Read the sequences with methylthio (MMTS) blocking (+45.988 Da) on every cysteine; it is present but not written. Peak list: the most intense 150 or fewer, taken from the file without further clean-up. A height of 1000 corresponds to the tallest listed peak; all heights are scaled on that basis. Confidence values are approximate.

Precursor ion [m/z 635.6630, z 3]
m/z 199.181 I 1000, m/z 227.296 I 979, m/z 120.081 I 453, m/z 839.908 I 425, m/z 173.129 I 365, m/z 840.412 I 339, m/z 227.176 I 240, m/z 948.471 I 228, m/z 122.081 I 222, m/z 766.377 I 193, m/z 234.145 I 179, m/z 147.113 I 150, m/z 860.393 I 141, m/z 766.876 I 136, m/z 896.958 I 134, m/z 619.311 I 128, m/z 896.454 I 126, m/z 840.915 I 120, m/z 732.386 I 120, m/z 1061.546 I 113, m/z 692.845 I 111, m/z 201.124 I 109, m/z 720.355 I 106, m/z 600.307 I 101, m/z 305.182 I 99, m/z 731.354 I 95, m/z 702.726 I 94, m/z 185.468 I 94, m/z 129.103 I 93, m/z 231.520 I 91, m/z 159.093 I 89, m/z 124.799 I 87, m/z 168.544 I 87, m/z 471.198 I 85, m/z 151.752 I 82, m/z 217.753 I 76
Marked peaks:
m/z 147.113: y1+ +K
m/z 234.145: y2+ +S
m/z 305.182: y3+ +A
m/z 619.311: y6+ +NEA
m/z 720.355: y7+ +T
m/z 948.471: y9+ +EV
m/z 1061.546: y10+ +L
m/z 692.845: y13++ +ADH
m/z 766.377: y14++ +F
m/z 839.908: y15++ +F
m/z 896.454: y16++ +L
m/z 227.176: b2+ +IL
m/z 129.103: y1-H2O+
m/z 199.181: a2+
m/z 173.129: internal VT-CO
m/z 201.124: internal VT
m/z 471.198: internal FADH
m/z 120.081: immonium F
m/z 766.876: y14++ iso1
m/z 840.412: y15++ iso1
m/z 840.915: y15++ iso2
m/z 896.958: y16++ iso1
Peptide call: ILFFADHLEVTNEAASK (0.99)
Molecular formula: C87H133N21O27 | Monoisotopic mass: 1903.9680 Da | Share of listed intensity explained: 68% | Bond coverage: 11 of 16 | Measured neutral mass: 1903.967 Da

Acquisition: Taxonomy: Arabidopsis thaliana. Experimental condition: strain: Col-0; material: seedlings, 7-day-old; extract: streptavidin pull-down of biotinylated proteins, on-bead trypsin digest. Protease: trypsin. Recorded with HCD fragmentation (instrument: Orbitrap Exploris 480).